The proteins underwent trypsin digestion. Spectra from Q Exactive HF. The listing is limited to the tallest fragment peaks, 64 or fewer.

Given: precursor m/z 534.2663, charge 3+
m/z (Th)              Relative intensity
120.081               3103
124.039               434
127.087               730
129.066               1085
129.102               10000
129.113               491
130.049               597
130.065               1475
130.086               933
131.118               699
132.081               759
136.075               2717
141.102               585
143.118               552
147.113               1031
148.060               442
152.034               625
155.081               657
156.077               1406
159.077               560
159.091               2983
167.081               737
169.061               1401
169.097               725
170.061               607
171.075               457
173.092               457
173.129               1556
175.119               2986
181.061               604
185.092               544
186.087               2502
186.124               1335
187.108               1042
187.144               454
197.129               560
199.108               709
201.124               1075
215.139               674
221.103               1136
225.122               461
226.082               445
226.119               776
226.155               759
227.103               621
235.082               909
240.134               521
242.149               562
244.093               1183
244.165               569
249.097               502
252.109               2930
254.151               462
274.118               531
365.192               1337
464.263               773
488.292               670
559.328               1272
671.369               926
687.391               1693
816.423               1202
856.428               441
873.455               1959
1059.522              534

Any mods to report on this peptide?
No, none.

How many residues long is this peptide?
Residues: 15.

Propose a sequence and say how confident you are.
GQLQDWGEGAANRAK (confidence 99%)

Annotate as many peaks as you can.
  147.113 y1
  488.292 y4
  559.328 y5
  687.391 y7
  816.423 y8
  873.455 y9
  1059.522 y10
  186.087 b2
  129.102 y1-H2O
  130.086 y1-NH3
  201.124 y2-NH3
  856.428 y9-NH3
  169.061 b2-NH3
  226.082 internal GEG-H2O
  244.093 internal GEG
  129.113 imm R
  159.091 imm W

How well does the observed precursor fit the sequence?
theoretical_mz=534.2657; error=+1.1 ppm.

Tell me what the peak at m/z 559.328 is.
mz=559.328; ion=y5; description=the last 5 residues (ANRAK), charge 1+